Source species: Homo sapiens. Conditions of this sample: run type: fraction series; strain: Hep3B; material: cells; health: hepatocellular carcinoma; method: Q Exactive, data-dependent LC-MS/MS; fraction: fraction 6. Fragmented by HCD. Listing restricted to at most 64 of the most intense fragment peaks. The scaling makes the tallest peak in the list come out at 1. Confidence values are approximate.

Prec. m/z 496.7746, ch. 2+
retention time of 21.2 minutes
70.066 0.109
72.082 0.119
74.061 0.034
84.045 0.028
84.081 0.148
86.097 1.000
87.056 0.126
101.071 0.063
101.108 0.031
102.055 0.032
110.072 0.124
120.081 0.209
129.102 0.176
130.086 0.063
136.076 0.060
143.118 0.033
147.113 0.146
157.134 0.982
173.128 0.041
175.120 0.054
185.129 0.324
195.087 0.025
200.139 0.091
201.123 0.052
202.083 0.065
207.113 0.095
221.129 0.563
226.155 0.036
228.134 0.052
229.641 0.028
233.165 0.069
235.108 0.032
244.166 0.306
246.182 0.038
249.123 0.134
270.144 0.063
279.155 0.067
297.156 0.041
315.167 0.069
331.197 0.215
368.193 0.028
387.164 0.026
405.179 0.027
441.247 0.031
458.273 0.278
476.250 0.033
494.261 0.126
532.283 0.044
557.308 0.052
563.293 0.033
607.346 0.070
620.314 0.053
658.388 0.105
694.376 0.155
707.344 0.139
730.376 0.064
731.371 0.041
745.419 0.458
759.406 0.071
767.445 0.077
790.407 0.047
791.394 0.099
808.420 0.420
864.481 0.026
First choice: ALNSLYSPK
Probability correct: 0.99
Mods: none
Calculated mass: 991.5338 Da
Cleavages seen: 7 of 8
Protein match: DNA-dependent protein kinase catalytic subunit (PRKDC, P78527)
Fragment annotation:
86.097 → Imm-L/I
157.134 → a(2)+
808.420 → y(7)+
185.129 → b(2)+
244.166 → y(2)+
331.197 → y(3)+
129.102 → y(1)-H2O+
694.376 → y(6)+
84.081 → Imm-K-NH3
147.113 → y(1)+
87.056 → Imm-N
494.261 → y(4)+
70.066 → Imm-P
791.394 → y(7)-NH3+
200.139 → LN-CO internal
607.346 → y(5)+
315.167 → LNS internal
202.083 → NS internal
130.086 → y(1)-NH3+
136.076 → Imm-Y
228.134 → LN internal
201.123 → SL internal
790.407 → y(7)-H2O+
173.128 → SL-CO internal
731.371 → b(7)-H2O+
297.156 → LNS-H2O internal
226.155 → y(2)-H2O+
476.250 → y(4)-H2O+
101.108 → Imm-K
368.193 → b(4)-H2O+